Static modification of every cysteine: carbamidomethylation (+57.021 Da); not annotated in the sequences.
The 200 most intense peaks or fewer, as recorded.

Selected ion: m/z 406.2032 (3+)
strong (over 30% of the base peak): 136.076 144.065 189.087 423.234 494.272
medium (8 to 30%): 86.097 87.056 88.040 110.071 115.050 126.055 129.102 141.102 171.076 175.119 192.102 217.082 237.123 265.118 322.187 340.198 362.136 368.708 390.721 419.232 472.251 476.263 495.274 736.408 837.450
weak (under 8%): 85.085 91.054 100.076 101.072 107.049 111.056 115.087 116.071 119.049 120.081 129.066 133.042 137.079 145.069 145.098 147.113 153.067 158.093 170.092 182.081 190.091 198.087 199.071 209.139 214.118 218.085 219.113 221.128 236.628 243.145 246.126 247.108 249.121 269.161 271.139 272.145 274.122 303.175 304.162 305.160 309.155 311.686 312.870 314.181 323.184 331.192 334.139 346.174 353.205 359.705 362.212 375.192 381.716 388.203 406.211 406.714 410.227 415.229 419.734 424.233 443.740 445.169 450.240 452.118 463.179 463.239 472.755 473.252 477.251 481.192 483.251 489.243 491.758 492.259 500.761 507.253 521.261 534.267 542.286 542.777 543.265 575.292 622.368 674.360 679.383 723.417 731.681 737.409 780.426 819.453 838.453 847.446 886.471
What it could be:
1. DTYTK(+114.04)ATFR	99%
PTMs: a diglycine remnant of ubiquitin on K5; Mass error: -0.5 ppm; Observed mass: 1215.588 Da
Peak identities: 88.040 a1, 120.081 imm. F, 136.076 imm. Y, 137.079 imm. Y isotope, 158.093 y1-NH3, 175.119 y1, 189.087 a2, 190.091 a2 isotope, 199.071 b2-H2O, 217.082 b2, 218.085 b2 isotope, 221.128 internal TF-CO, 237.123 internal TY-CO, 247.108 internal TY-H2O, 249.121 internal TF, 265.118 internal TY, 305.160 y2-NH3, 314.181 internal K(+114.04)A, 322.187 y2, 359.705 y5-H2O^2+, 362.136 b3-H2O, 368.708 y5^2+, 410.227 y6-H2O^2+, 415.229 internal TK(+114.04)A, 419.232 y6^2+, 419.734 y6^2+ isotope, 423.234 y3, 463.179 b4-H2O, 476.263 y4-H2O, 481.192 b4, 489.243 internal YTK(+114.04)-H2O, 491.758 y7-H2O^2+, 492.259 y7-H2O^2+ isotope, 494.272 y4, 495.274 y4 isotope, 500.761 y7^2+, 507.253 internal YTK(+114.04), 542.286 y8-H2O^2+, 542.777 y8-NH3^2+, 736.408 y5, 737.409 y5 isotope, 819.453 y6-H2O, 837.450 y6, 838.453 y6 isotope

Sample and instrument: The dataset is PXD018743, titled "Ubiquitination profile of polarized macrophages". Taxon: Mus musculus. Sample conditions: material: macrophages; treatment: lipopolysaccharide; extract: K-ε-GG ubiquitin remnant peptide enrichment. The protease here was trypsin. Peptides were fragmented with HCD and the spectra were recorded on Q Exactive.